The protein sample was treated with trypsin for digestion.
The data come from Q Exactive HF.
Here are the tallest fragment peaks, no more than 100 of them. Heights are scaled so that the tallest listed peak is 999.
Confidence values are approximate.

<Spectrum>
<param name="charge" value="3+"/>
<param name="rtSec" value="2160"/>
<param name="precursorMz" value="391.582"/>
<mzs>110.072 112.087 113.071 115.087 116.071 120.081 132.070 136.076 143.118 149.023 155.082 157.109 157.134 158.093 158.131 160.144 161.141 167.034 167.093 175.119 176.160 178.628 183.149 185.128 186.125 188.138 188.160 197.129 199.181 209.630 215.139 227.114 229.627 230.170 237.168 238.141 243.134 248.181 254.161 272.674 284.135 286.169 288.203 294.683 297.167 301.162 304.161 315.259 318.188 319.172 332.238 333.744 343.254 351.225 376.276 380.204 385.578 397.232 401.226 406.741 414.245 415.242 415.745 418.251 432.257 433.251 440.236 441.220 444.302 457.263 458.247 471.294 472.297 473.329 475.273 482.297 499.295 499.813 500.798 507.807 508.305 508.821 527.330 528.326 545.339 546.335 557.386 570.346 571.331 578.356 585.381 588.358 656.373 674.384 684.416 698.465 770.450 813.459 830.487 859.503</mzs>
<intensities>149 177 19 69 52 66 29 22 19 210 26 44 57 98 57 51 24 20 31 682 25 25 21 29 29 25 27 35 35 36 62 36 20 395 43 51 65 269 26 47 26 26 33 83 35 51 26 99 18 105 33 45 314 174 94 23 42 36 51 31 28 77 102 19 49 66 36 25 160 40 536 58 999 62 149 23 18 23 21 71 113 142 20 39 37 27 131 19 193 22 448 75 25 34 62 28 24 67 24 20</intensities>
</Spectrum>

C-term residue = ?
R = arginine.

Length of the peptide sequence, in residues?
The peptide is 8 residues long.

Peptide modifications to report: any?
Yep: a TMT 6/10/11-plex tag on the N-terminus.

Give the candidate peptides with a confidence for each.
(tmt)-LELLGSRR (0.99)

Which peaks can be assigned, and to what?
175.12 y1 +R; 418.25 y3 +SR; 209.63 y3^2+; 475.27 y4 +G; 238.14 y4^2+; 588.36 y5 +L; 294.68 y5^2+; 351.23 y6^2+ +L; 830.49 y7 +E; 415.75 y7^2+; 343.25 b1 +(tmt)-L; 472.30 b2 +E; 585.38 b3 +L; 698.47 b4 +L; 499.81 b7^2+ +GSR; 157.11 y1-H2O; 158.09 y1-NH3; 401.23 y3-NH3; 457.26 y4-H2O; 458.25 y4-NH3; 229.63 y4-NH3^2+; 570.35 y5-H2O; 571.33 y5-NH3; 286.17 y5-NH3^2+; 684.42 y6-NH3; 813.46 y7-NH3; 406.74 y7-H2O^2+; 315.26 a1; 444.30 a2; 557.39 a3; 385.58 precursor-H2O^3+; 215.14 int EL-CO; 243.13 int EL; 301.16 int GSR; 414.25 int LGSR; 112.09 Imm-R-NH3; 230.17 whole tag

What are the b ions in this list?
b1, b2, b3, b4 and b7.

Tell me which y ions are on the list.
y1, y3, y4, y5, y6 and y7.

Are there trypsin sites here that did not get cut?
1 skipped, after R7.